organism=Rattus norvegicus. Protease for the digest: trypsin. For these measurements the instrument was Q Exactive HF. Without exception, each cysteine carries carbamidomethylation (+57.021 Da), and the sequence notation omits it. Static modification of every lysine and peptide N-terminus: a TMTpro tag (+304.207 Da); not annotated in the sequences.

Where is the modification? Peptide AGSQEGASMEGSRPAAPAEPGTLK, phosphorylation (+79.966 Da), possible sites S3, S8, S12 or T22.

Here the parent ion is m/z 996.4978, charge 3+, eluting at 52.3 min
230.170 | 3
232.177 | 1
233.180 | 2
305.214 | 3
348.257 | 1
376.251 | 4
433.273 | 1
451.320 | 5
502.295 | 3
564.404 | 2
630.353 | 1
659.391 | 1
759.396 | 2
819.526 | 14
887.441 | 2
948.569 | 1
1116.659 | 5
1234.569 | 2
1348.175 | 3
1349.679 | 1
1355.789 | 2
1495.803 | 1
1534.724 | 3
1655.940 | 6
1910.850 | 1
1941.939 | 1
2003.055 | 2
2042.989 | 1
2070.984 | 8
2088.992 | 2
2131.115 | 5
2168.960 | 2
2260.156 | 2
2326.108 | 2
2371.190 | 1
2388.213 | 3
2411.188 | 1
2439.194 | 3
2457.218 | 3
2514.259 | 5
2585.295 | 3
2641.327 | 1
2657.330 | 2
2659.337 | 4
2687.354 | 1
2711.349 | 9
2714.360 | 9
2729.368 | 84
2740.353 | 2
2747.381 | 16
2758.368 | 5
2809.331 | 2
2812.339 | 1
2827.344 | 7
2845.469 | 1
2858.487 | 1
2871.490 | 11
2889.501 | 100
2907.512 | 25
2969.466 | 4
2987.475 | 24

It sits on S3: AGS(+79.97)QEGASMEGSRPAAPAEPGTLK. Placement on S3 fits y17 at 2003.055, y19 at 2131.115 and y21 at 2388.213; placement on S8 does not. y14 at 1655.940, y19 at 2131.115 and y21 at 2388.213 can be explained by S3 but not by S12. When tested against y5 at 819.526, y8 at 1116.659 and y14 at 1655.940, the placement at S3 holds and the placement at T22 does not.

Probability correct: 98%
Fragment matches:
m/z 451.320: y1
m/z 564.404: y2
m/z 819.526: y5
m/z 948.569: y6
m/z 1116.659: y8
m/z 1355.789: y11
m/z 1655.940: y14
m/z 2003.055: y17
m/z 2131.115: y19
m/z 2260.156: y20
m/z 2388.213: y21
m/z 376.251: b1
m/z 433.273: b2
m/z 2168.960: b19
m/z 2371.190: y21-NH3
m/z 2457.218: y22-H3PO4
m/z 2514.259: y23-H3PO4
m/z 502.295: b3-H3PO4
m/z 630.353: b4-H3PO4
m/z 759.396: b5-H3PO4
m/z 1234.569: b10-H3PO4
m/z 1534.724: b13-H3PO4
m/z 1941.939: b18-H3PO4
m/z 2070.984: b19-H3PO4
m/z 2326.108: b22-H3PO4
m/z 2439.194: b23-H3PO4
m/z 348.257: a1
m/z 2987.475: p
m/z 305.214: tag ion